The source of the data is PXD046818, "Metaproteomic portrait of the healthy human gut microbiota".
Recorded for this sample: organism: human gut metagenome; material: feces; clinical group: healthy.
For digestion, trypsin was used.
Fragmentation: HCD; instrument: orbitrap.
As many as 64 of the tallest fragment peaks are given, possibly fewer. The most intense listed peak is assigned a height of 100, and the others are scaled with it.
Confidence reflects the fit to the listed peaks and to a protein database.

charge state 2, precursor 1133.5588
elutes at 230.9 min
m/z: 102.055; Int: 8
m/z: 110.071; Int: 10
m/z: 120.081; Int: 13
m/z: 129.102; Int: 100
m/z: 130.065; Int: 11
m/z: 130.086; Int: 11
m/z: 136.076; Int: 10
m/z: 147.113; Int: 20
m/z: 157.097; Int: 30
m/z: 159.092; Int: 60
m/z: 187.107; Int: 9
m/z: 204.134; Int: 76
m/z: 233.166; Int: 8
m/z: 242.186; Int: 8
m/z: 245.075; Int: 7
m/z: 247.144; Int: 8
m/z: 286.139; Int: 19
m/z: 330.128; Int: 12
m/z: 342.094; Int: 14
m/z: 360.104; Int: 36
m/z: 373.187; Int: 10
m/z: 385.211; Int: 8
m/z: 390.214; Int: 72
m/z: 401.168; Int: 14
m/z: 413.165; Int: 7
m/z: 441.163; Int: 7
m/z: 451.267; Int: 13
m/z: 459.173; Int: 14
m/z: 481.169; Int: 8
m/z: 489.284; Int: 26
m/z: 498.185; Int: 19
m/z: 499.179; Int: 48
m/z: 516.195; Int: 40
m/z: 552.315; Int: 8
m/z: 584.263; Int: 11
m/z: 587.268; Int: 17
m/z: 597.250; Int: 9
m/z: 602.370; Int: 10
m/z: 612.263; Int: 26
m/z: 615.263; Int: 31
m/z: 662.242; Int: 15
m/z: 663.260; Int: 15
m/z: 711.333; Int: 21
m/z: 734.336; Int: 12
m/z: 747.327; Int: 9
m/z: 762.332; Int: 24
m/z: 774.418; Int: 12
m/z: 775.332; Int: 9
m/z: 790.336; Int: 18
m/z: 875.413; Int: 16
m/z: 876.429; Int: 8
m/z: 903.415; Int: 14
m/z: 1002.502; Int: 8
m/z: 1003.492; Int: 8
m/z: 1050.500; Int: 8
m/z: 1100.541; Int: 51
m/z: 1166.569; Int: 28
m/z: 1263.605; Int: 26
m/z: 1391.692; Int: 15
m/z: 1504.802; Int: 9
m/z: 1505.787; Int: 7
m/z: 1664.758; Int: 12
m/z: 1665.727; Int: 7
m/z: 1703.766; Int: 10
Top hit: GVEDDVFIKYPNDGDIVWGK [99%]
Theoretical neutral mass: 2265.0954 Da
Intensity explained: 79%
Bonds covered: 14 of 19
Neutral mass: 2265.103 Da
Order taken from the database: G1-V2, K9-Y10, P11-D13, G14-D15
Ions assigned:
102.055: immonium E
120.081: immonium F
129.102: a2
130.086: y1-17
136.076: immonium Y
147.113: y1
157.097: b2
159.092: immonium W
187.107: y2-17
204.134: y2
242.186: int(IK)
245.075: int(ED)
247.144: int(VF)
286.139: b3
330.128: int(DDV)
342.094: int(EDD-18)
360.104: int(EDD)
373.187: y3-17
385.211: int(GDIV)
390.214: y3
401.168: b4
459.173: int(VEDD)
489.284: y4
498.185: b5-18
499.179: int(PNDGD)
516.195: b5
552.315: int(FIKY)
587.268: a6
597.250: b6-18
602.370: y5
612.263: int(PNDGDI)
615.263: b6
734.336: a7
762.332: b7
774.418: y7
875.413: b8
1100.541: y10
1166.569: b10
1391.692: y12
1504.802: y13
1664.758: b15